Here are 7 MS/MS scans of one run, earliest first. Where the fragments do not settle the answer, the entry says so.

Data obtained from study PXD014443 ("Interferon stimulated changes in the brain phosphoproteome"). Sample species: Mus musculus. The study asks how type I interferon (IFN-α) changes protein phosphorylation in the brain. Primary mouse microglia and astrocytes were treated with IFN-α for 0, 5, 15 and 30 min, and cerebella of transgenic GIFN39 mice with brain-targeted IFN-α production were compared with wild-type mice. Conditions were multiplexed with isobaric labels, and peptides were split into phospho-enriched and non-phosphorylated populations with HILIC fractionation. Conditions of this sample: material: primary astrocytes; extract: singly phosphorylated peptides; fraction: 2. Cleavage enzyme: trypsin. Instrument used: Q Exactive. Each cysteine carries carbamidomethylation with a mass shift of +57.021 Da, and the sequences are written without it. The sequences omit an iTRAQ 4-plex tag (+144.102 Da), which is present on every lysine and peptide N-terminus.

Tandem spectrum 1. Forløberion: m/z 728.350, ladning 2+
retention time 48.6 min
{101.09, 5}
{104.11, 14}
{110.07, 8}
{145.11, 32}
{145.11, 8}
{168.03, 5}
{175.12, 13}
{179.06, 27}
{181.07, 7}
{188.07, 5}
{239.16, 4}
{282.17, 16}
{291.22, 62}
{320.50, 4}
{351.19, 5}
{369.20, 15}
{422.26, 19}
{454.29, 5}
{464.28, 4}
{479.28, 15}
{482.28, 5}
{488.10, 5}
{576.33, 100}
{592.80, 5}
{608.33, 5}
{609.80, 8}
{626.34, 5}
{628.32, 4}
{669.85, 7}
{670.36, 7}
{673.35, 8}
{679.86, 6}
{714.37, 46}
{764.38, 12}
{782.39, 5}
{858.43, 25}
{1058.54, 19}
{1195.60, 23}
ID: HSLSGSS[Phospho]PGMK, likely, 80%; HSLSGS[Phospho]SPGMK, long shot, 15%
Labelled peaks, taking the likeliest candidate:
* 110.07 = imm. H
* 145.11 = intact tag
* 282.17 = b1
* 291.22 = y1
* 351.19 = b2-H2O
* 369.20 = b2
* 422.26 = y2
* 454.29 = a3
* 464.28 = b3-H2O
* 479.28 = y3
* 482.28 = b3
* 576.33 = y4
* 608.33 = b5-H2O
* 626.34 = b5
* 782.39 = b7-H3PO4

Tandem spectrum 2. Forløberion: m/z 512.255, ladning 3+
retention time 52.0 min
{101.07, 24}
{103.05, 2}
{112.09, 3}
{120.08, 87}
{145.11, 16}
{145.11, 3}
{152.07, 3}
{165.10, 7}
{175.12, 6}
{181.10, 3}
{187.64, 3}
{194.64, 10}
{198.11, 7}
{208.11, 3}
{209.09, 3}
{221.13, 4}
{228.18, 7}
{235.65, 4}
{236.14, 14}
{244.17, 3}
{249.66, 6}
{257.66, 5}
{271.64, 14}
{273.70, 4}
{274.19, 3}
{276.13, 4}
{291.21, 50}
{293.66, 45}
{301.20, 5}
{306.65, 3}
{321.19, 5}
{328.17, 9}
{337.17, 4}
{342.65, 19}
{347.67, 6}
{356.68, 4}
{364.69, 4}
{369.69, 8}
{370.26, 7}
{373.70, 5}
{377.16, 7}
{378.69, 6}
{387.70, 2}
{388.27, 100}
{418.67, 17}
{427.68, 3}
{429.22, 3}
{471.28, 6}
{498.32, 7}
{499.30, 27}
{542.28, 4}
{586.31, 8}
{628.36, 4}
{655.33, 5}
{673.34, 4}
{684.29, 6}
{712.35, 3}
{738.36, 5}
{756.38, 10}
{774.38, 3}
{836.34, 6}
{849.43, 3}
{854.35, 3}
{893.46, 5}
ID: RTS[Phospho]DSTFQPK, likely, 70%; RT[Phospho]SDSTFQPK, long shot, 30%
Labelled peaks, taking the likeliest candidate:
* 101.07 = imm. Q
* 112.09 = imm. R-NH3
* 120.08 = imm. F
* 145.11 = intact tag
* 194.64 = y2++
* 236.14 = b3-H3PO4++
* 274.19 = y1-NH3
* 276.13 = int(FQ)
* 291.21 = y1
* 293.66 = b4-H3PO4++
* 337.17 = b5-H3PO4++
* 342.65 = b4++
* 370.26 = y2-H2O
* 377.16 = b5-H2O++
* 387.70 = b6-H3PO4++
* 388.27 = y2
* 427.68 = b6-H2O++
* 471.28 = b3-H3PO4
* 498.32 = y3-H2O
* 499.30 = y3-NH3
* 586.31 = b4-H3PO4
* 673.34 = b5-H3PO4
* 684.29 = b4
* 774.38 = b6-H3PO4
* 854.35 = b6-H2O

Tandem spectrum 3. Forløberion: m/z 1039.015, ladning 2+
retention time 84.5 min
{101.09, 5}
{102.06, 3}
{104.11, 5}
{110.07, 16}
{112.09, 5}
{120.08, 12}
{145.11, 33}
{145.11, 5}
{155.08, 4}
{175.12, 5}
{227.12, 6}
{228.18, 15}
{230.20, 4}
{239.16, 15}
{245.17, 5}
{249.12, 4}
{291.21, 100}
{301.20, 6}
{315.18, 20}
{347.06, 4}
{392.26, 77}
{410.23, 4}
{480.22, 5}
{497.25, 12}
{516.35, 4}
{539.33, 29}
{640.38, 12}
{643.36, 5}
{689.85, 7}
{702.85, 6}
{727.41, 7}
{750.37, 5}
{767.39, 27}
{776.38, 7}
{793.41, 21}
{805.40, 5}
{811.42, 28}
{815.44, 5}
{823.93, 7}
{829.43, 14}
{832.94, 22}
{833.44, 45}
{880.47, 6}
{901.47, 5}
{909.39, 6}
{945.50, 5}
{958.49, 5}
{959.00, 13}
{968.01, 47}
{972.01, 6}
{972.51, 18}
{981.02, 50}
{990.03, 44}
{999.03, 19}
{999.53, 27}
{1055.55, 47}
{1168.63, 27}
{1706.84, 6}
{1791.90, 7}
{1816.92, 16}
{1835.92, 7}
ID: TS[Phospho]PGRADLPGSSSTFTK, very likely, 95%
Labelled peaks:
* 112.09 = imm. R-NH3
* 120.08 = imm. F
* 145.11 = intact tag
* 155.08 = int(PG)
* 249.12 = int(TF)
* 291.21 = y1
* 315.18 = b2-H3PO4
* 392.26 = y2
* 497.25 = int(PGRAD)
* 539.33 = y3
* 640.38 = y4
* 727.41 = y5
* 811.42 = b7-H3PO4
* 823.93 = y15-H2O++
* 832.94 = y15++
* 901.47 = y7
* 909.39 = b7
* 958.49 = y8
* 990.03 = prec-H3PO4++
* 1055.55 = y9
* 1168.63 = y10

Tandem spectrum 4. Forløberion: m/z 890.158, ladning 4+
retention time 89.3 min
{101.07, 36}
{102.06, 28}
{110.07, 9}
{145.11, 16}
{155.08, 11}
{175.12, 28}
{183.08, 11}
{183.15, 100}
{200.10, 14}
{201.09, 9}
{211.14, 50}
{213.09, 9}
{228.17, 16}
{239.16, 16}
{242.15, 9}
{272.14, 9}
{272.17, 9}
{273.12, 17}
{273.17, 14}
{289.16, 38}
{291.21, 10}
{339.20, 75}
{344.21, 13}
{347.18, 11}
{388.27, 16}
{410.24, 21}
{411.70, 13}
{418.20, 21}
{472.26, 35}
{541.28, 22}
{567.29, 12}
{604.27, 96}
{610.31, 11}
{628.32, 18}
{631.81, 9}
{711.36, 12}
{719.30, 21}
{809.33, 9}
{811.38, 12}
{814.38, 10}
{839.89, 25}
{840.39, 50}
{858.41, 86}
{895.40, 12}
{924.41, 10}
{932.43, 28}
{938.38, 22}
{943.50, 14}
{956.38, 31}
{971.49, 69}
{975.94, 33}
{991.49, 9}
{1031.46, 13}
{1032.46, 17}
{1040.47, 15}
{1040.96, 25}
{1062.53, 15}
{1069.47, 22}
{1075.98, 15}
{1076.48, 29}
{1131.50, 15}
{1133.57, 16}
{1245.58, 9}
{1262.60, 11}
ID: QAQS[Phospho]STEIPLQAESGQGTEEEAAKDGEENR, likely, 80%; QAQSS[Phospho]TEIPLQAESGQGTEEEAAKDGEENR, long shot, 20%
Labelled peaks, taking the likeliest candidate:
* 101.07 = imm. Q
* 102.06 = imm. E
* 145.11 = intact tag
* 175.12 = y1
* 183.08 = int(AE-H2O)
* 183.15 = int(IP-CO)
* 200.10 = int(AQ)
* 201.09 = int(AE)
* 211.14 = int(IP)
* 242.15 = int(LQ)
* 272.14 = y2-NH3
* 273.12 = int(SGQ)
* 273.17 = b1
* 289.16 = y2
* 339.20 = int(PLQ)
* 344.21 = b2
* 410.24 = int(PLQA)
* 418.20 = y3
* 472.26 = b3
* 541.28 = b4-H3PO4
* 567.29 = y9++
* 604.27 = y5
* 628.32 = b5-H3PO4
* 631.81 = y10++
* 719.30 = y6
* 809.33 = b6-H2O
* 811.38 = y13++
* 839.89 = y14++
* 840.39 = y14++ isotope
* 858.41 = b7-H3PO4
* 895.40 = y15-NH3++
* 932.43 = y16++
* 938.38 = b7-H2O
* 956.38 = b7
* 971.49 = b8-H3PO4
* 975.94 = y17++
* 991.49 = y7
* 1031.46 = y18-H2O++
* 1040.47 = y18++
* 1040.96 = y18++ isotope
* 1062.53 = y8
* 1069.47 = b8
* 1075.98 = y19++
* 1076.48 = y19++ isotope
* 1131.50 = y20-NH3++
* 1133.57 = y9
* 1245.58 = y10-NH3
* 1262.60 = y10

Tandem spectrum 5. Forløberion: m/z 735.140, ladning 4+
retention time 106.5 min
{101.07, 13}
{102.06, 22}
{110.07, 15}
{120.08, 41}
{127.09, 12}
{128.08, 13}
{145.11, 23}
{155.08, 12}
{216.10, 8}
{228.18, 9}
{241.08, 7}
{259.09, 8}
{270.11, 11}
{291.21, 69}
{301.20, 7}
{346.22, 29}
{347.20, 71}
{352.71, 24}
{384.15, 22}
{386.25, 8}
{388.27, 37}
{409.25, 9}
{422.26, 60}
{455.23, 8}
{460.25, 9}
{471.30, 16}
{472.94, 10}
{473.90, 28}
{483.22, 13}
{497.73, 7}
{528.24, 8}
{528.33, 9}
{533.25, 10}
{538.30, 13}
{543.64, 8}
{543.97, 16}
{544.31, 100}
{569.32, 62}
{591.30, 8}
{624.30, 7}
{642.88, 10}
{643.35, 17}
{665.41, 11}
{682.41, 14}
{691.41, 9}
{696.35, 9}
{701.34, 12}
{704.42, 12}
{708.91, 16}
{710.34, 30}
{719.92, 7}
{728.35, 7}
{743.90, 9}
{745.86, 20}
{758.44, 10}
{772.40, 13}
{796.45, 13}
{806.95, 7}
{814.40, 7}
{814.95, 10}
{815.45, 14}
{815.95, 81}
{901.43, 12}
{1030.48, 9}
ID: SKAELS[Phospho]EEKVDPTSQNLFMK, very likely, 90%
Labelled peaks:
* 101.07 = imm. Q
* 102.06 = imm. E
* 120.08 = imm. F
* 145.11 = intact tag
* 291.21 = y1
* 352.71 = b4++
* 409.25 = b5++
* 422.26 = y2
* 528.24 = int(PTSQN)
* 569.32 = y3
* 682.41 = y4
* 704.42 = b4
* 708.91 = b9-H3PO4++
* 758.44 = b10-H3PO4++
* 796.45 = y5
* 815.95 = b11-H3PO4++

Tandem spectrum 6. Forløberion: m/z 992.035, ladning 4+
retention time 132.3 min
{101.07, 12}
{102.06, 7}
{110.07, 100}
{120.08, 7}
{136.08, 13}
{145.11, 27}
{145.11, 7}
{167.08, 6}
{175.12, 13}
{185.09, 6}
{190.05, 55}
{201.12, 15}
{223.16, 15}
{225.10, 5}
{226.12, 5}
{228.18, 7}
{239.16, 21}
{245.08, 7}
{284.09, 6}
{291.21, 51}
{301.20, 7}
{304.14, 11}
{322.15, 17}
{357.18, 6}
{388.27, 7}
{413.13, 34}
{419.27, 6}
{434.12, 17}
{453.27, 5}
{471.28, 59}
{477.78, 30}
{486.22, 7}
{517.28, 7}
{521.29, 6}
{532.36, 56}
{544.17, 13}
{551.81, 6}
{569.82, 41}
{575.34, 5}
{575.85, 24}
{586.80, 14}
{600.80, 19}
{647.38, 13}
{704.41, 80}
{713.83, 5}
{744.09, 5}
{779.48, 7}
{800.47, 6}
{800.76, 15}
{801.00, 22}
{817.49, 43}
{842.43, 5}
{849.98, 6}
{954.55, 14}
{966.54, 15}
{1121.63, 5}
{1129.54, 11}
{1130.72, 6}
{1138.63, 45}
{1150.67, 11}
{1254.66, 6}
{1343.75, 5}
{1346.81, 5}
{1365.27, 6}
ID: RTS[Phospho]PQVLGHILKPGTTESGALSLDPSHIGDLQK, likely, 80%; RT[Phospho]SPQVLGHILKPGTTESGALSLDPSHIGDLQK, long shot, 10%
Labelled peaks, taking the likeliest candidate:
* 101.07 = imm. Q
* 102.06 = imm. E
* 110.07 = imm. H
* 145.11 = intact tag
* 167.08 = int(PS-H2O)
* 185.09 = int(PS)
* 201.12 = int(LS)
* 225.10 = int(SH)
* 226.12 = int(PQ)
* 291.21 = y1
* 304.14 = int(PSH-H2O)
* 322.15 = int(PSH)
* 357.18 = int(DLQ)
* 419.27 = y2
* 471.28 = b3-H3PO4
* 477.78 = y7++
* 486.22 = int(PGTTE)
* 521.29 = y8++
* 532.36 = y3
* 551.81 = b9-H3PO4++
* 569.82 = y9++
* 600.80 = b9++
* 647.38 = y4
* 704.41 = y5
* 801.00 = b12-H3PO4++
* 817.49 = y6
* 849.98 = b12++
* 954.55 = y7
* 1138.63 = y9
* 1365.27 = b24-H3PO4++

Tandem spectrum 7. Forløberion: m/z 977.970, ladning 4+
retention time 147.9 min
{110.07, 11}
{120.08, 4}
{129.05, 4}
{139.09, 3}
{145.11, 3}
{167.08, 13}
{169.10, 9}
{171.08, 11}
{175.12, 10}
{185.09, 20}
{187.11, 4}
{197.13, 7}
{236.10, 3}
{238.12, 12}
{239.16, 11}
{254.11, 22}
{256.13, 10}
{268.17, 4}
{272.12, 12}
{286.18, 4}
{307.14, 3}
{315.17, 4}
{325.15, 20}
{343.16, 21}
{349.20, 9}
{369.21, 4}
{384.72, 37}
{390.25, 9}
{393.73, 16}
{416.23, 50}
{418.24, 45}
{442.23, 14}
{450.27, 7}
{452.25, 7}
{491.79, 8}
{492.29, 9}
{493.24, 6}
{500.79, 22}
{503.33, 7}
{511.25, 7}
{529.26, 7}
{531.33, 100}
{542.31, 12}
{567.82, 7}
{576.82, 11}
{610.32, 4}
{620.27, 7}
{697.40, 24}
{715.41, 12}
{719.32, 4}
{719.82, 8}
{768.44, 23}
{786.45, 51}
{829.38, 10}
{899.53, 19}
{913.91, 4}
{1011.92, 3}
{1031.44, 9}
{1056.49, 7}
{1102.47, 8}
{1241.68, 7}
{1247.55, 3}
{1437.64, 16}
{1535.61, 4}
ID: SSVLPSALTTSAPSSAVSVVSSVDPTHASDTGGES[Phospho]PGSR, likely, 80%; SSVLPSALTTSAPSSAVSVVSSVDPTHASDT[Phospho]GGESPGSR, long shot, 10%
Labelled peaks, taking the likeliest candidate:
* 110.07 = imm. H
* 145.11 = intact tag
* 167.08 = int(PS-H2O)
* 169.10 = int(AP)
* 175.12 = y1
* 185.09 = int(PS)
* 187.11 = int(SV)
* 238.12 = int(PSA-H2O)
* 254.11 = int(PSS-H2O)
* 256.13 = int(PSA)
* 268.17 = int(ALT-H2O)
* 272.12 = int(PSS)
* 286.18 = int(ALT)
* 343.16 = int(SAPS)
* 369.21 = int(LPSA)
* 390.25 = a3
* 416.23 = y4
* 418.24 = b3
* 442.23 = int(PSSAV)
* 503.33 = a4
* 529.26 = int(PSSAVS)
* 531.33 = b4
* 620.27 = y13-H3PO4++
* 697.40 = b6-H2O
* 715.41 = b6
* 719.32 = y15-H3PO4++
* 768.44 = b7-H2O
* 786.45 = b7
* 829.38 = y9-H3PO4
* 899.53 = b8
* 1011.92 = y20++
* 1031.44 = y11-H3PO4
* 1102.47 = y12-H3PO4
* 1241.68 = b12-H2O
* 1437.64 = y15-H3PO4
* 1535.61 = y15